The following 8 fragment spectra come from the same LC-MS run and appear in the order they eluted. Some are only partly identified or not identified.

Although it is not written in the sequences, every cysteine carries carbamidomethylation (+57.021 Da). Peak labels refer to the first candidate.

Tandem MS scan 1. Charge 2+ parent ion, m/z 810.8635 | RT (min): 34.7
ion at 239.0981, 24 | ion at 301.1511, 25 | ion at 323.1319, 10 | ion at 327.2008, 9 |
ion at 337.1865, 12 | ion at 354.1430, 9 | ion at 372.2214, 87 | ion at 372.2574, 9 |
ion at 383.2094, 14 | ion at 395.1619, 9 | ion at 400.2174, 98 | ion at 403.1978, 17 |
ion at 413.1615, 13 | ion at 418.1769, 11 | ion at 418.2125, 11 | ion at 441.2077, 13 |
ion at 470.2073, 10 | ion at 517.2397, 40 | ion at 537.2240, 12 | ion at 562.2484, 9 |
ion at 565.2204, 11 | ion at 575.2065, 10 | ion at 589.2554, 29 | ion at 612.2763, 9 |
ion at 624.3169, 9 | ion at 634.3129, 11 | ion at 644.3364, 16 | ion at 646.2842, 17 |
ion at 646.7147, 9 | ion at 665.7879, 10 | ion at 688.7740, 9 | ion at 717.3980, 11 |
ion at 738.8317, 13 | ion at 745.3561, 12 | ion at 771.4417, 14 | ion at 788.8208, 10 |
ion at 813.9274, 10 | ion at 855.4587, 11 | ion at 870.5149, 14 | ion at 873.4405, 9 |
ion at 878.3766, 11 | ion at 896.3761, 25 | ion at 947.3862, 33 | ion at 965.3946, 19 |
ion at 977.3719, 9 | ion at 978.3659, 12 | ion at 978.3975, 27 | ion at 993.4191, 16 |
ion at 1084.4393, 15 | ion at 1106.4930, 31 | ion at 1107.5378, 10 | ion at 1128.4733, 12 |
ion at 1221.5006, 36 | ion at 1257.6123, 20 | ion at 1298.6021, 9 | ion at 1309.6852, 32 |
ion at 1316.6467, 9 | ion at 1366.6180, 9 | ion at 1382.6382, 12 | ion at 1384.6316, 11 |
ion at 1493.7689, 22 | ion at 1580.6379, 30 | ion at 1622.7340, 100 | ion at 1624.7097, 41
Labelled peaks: 239.0981 -> y2; 301.1511 -> b4; 372.2214 -> a5; 395.1619 -> y4-H2O; 400.2174 -> b5; 413.1615 -> y4; 589.2554 -> internal PFTQD; 644.3364 -> b7; 873.4405 -> b9; 977.3719 -> y9; 1221.5006 -> y11; 1382.6382 -> b14
Proposed sequence: TAAGVPFTQDGYSSYG, 75%

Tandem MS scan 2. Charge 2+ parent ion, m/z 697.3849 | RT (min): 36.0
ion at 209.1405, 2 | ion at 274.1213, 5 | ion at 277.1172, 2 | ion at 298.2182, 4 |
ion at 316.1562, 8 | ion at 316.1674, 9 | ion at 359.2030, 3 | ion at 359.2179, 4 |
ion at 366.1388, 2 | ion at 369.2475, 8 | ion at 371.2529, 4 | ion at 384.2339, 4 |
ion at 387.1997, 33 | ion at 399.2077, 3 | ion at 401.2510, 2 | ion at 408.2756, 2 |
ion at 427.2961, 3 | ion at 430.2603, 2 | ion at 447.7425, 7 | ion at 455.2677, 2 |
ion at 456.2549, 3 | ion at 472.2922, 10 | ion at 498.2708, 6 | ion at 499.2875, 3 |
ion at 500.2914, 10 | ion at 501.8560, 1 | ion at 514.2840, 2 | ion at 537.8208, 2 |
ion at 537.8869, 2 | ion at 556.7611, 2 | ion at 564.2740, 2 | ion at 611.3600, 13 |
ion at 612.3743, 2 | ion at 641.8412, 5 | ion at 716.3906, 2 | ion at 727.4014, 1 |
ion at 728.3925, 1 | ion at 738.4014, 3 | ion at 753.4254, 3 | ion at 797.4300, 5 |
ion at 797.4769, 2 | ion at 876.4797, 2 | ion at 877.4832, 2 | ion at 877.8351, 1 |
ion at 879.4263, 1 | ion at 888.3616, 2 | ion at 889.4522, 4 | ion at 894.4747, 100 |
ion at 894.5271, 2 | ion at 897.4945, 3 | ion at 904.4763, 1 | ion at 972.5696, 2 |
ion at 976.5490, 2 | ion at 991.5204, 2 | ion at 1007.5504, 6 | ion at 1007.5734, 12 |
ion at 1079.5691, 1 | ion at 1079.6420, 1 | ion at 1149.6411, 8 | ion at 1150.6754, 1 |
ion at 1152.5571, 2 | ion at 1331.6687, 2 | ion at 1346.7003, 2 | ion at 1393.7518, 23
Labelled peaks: 274.1213 -> internal MAA; 316.1674 -> b3; 387.1997 -> b4; 399.2077 -> y3; 447.7425 -> y8^2; 472.2922 -> a5; 498.2708 -> y4; 500.2914 -> b5; 611.3600 -> y5; 797.4300 -> y7; 876.4797 -> y8-H2O; 877.4832 -> y8-H2O M+1; 894.4747 -> y8; 1007.5734 -> y9; 1149.6411 -> y11; 1393.7518 -> precursor
Proposed sequence: IMAALPADLVHSR, 99%
Mass error: +0.4 ppm
Order not fixed by the main ion series: I1-M2, A7-D8, H11-R13

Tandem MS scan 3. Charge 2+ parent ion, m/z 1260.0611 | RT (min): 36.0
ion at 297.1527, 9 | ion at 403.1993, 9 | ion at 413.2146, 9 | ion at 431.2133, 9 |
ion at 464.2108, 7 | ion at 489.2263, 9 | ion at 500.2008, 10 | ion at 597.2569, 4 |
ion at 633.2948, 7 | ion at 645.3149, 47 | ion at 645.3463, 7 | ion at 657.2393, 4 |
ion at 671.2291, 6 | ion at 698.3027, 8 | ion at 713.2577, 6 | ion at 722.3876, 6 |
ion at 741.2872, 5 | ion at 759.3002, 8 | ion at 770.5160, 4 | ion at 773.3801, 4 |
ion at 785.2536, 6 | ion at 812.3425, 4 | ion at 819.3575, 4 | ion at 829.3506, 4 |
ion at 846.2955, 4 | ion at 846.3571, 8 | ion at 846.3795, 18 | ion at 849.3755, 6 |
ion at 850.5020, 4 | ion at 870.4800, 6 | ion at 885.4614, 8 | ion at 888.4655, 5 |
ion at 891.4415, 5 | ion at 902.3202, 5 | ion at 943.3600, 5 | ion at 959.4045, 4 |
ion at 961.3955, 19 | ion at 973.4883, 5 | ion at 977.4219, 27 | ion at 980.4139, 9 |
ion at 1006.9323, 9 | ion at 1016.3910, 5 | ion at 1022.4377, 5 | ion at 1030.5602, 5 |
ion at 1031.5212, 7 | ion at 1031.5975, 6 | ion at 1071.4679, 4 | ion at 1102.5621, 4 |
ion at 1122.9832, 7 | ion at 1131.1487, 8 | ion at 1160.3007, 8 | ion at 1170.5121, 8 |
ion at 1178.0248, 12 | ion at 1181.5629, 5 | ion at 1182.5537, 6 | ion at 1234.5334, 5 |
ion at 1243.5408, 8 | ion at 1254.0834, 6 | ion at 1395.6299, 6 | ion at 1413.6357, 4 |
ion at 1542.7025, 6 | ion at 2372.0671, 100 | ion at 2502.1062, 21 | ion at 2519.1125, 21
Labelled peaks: 403.1993 -> b4; 413.2146 -> internal ALNN; 489.2263 -> y4; 645.3149 -> y6; 773.3801 -> y7; 829.3506 -> b9-NH3; 846.3795 -> b9; 959.4045 -> b10-H2O; 973.4883 -> y9; 977.4219 -> b10; 1170.5121 -> b12-H2O; 1542.7025 -> y15; 2372.0671 -> b24; 2519.1125 -> precursor
Proposed sequence: MSALNNSGAMPNDDAGSLQGVNNIE, 90%
Mass error: +0.5 ppm
Order not fixed by the main ion series: M1-L4, N5-A9, P11-G16, S17-L18, G20-V21, N22-I24

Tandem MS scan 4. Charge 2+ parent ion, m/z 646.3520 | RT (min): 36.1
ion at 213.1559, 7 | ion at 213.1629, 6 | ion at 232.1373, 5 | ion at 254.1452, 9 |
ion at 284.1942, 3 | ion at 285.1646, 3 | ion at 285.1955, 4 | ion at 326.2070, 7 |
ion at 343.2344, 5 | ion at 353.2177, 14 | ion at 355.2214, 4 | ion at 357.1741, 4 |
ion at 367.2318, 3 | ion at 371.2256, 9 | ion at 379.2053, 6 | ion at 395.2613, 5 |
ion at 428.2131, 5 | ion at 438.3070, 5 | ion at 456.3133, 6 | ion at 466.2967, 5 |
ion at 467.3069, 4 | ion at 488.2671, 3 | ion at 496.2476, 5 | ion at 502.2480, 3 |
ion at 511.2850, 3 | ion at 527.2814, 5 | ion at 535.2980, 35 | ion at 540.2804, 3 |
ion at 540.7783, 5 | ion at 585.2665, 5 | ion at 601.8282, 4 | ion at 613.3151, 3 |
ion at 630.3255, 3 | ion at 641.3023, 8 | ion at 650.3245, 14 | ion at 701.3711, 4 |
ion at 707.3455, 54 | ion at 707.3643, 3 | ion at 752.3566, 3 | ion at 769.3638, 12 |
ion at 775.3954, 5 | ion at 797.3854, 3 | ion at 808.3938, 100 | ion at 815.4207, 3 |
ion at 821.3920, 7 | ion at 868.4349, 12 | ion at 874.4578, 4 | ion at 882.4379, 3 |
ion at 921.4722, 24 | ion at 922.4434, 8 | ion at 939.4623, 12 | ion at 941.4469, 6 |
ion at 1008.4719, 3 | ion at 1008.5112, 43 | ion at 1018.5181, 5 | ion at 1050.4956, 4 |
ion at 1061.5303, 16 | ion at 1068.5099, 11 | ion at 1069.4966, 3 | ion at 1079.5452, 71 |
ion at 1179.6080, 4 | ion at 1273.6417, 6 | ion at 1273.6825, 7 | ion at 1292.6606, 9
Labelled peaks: 213.1629 -> b2; 232.1373 -> y2; 284.1942 -> b3; 343.2344 -> a4; 353.2177 -> b4-H2O; 371.2256 -> b4; 379.2053 -> y3; 466.2967 -> b5-H2O; 496.2476 -> y10-NH3^2; 535.2980 -> y5; 540.2804 -> y11^2; 650.3245 -> y6; 707.3455 -> y7; 808.3938 -> y8; 921.4722 -> y9; 1008.5112 -> y10; 1061.5303 -> y11-H2O; 1079.5452 -> y11
Proposed sequence: IVASITGDGVFGR, 99%
Mass error: -2.9 ppm
Order not fixed by the main ion series: I1-V2, G9-V10, G12-R13

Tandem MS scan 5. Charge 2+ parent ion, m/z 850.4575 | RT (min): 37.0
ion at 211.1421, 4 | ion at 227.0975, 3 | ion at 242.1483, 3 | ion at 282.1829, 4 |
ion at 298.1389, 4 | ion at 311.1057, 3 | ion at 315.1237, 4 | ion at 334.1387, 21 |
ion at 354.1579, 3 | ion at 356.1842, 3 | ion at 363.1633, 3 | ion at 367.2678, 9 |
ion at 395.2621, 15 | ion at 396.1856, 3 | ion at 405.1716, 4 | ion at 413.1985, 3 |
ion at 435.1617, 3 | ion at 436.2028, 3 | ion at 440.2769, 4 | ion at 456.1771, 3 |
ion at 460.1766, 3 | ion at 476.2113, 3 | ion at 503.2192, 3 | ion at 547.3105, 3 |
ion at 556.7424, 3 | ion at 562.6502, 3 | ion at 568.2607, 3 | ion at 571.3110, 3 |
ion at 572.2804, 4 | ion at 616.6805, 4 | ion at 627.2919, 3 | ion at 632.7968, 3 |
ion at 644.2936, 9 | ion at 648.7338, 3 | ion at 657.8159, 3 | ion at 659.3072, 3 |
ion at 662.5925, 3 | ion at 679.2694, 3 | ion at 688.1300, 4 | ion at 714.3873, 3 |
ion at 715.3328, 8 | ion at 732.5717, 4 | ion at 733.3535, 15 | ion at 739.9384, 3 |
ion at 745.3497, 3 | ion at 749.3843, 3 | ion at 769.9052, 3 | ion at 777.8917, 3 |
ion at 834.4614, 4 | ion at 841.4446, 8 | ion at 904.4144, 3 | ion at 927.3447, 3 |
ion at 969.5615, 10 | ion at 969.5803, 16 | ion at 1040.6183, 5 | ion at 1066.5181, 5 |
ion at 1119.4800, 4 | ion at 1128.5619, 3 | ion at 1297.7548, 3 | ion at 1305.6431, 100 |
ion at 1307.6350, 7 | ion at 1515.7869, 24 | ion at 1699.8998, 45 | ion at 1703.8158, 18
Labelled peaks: no assignments
Proposed sequence: not identified

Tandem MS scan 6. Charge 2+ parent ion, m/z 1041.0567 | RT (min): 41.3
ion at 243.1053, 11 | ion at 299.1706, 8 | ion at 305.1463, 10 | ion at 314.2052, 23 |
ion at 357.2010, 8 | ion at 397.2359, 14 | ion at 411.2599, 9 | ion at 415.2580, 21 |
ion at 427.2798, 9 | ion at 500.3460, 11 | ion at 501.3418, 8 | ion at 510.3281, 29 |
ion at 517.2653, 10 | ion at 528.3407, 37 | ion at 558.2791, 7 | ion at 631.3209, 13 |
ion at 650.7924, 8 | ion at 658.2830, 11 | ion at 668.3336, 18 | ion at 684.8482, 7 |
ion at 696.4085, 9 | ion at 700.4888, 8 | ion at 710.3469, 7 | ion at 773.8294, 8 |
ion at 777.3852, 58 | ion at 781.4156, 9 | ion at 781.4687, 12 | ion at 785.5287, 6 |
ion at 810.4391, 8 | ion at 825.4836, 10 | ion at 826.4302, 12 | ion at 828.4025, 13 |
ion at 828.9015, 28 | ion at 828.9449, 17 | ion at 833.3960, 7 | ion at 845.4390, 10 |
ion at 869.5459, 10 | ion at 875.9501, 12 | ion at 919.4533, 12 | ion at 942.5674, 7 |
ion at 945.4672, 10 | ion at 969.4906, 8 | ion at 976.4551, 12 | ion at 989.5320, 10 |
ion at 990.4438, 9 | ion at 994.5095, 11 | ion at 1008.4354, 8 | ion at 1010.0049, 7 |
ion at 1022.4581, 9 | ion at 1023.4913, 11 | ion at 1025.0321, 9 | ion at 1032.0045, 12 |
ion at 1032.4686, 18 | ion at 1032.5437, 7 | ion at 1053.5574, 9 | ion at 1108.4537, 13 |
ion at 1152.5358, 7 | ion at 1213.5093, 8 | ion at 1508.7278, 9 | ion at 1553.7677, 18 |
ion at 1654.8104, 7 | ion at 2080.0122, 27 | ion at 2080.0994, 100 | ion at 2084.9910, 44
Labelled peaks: 299.1706 -> internal AQV; 314.2052 -> b3; 411.2599 -> internal VITP; 500.3460 -> a5; 510.3281 -> b5-H2O; 517.2653 -> y5; 528.3407 -> b5; 631.3209 -> y7; 777.3852 -> y16^2; 826.4302 -> y9-H2O; 875.9501 -> y18-NH3^2; 1032.5437 -> precursor-NH3^2; 1553.7677 -> y16; 1654.8104 -> y17
Proposed sequence: ITVITPAQVDQAVNGGAGVDR, 50%

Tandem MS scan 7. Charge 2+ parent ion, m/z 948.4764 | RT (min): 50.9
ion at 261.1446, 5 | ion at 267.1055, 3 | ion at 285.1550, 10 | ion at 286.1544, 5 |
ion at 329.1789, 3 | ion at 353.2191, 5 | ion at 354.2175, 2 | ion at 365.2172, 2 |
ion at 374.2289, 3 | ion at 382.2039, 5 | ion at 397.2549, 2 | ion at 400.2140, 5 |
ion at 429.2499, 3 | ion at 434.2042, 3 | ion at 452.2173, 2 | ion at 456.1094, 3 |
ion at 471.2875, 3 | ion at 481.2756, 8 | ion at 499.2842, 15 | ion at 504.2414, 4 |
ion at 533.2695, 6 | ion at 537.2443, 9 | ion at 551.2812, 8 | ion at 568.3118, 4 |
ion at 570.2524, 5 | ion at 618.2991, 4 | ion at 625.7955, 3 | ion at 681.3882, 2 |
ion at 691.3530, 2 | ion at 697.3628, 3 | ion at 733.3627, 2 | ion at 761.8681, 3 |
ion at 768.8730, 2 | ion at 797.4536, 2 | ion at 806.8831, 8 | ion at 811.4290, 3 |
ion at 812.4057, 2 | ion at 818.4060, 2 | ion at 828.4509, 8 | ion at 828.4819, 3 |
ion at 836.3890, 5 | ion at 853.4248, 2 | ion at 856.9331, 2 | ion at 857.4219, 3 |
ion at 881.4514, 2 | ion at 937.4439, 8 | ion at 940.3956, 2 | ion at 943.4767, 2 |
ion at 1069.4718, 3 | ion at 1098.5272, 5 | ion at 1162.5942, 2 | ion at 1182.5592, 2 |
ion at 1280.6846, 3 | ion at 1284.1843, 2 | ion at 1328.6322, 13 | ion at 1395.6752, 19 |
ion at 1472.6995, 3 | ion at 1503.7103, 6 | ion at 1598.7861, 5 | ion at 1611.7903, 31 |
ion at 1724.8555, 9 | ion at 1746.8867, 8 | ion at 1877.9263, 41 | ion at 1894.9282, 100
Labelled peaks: 285.1550 -> b3; 382.2039 -> b4; 434.2042 -> internal TGFQ; 452.2173 -> b5-NH3; 504.2414 -> y5; 551.2812 -> b6-NH3; 568.3118 -> b6; 697.3628 -> b7-H2O; 811.4290 -> b8-NH3; 828.4509 -> b8; 836.3890 -> y8; 937.4439 -> y9; 1328.6322 -> y12; 1611.7903 -> y15
Proposed sequence: QGVPSVFLMTGFQNGGEK, 85%
Mass error: +7.1 ppm
Order not fixed by the main ion series: Q1-V3, S5-V6, F7-L8, G11-Q13, N14-K18

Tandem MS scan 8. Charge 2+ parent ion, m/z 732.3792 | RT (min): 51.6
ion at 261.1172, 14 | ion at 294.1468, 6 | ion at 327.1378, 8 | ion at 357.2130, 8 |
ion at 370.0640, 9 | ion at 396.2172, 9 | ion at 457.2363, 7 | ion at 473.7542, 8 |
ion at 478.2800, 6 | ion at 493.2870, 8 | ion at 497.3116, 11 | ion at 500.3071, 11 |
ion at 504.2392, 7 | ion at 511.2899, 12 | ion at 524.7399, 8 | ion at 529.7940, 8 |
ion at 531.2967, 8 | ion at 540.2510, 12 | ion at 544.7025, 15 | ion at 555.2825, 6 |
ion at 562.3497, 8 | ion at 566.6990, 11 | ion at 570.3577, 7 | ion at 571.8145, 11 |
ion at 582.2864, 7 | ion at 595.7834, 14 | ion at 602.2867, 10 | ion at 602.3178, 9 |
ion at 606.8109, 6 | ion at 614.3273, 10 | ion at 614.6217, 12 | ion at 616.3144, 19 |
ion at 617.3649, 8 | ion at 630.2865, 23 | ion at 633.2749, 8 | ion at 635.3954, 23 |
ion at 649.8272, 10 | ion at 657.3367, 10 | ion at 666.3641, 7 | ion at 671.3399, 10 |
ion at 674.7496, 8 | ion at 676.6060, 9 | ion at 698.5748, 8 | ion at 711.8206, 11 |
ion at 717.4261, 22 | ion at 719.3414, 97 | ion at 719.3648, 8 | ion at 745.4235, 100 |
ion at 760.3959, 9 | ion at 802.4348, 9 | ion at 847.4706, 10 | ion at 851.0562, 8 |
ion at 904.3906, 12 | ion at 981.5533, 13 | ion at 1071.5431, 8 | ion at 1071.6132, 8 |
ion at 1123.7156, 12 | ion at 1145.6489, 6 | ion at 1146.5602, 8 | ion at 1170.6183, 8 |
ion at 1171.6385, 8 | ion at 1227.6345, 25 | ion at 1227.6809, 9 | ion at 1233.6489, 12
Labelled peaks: 294.1468 -> y3; 357.2130 -> b3; 614.3273 -> b12^2; 717.4261 -> a6; 719.3414 -> y8; 745.4235 -> b6; 1071.5431 -> b10; 1170.6183 -> b11; 1227.6345 -> b12
Proposed sequence: KDLFQLPGGDVGFA, 60%

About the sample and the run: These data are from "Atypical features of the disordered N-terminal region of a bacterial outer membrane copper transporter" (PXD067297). Species sampled: Caulobacter vibrioides NA1000. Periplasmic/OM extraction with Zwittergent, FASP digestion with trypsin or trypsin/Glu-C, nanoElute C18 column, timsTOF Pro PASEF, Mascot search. The sample: strain: NA1000; medium: PYE. The peptides come from proteins digested with trypsin. The data come from timsTOF Pro.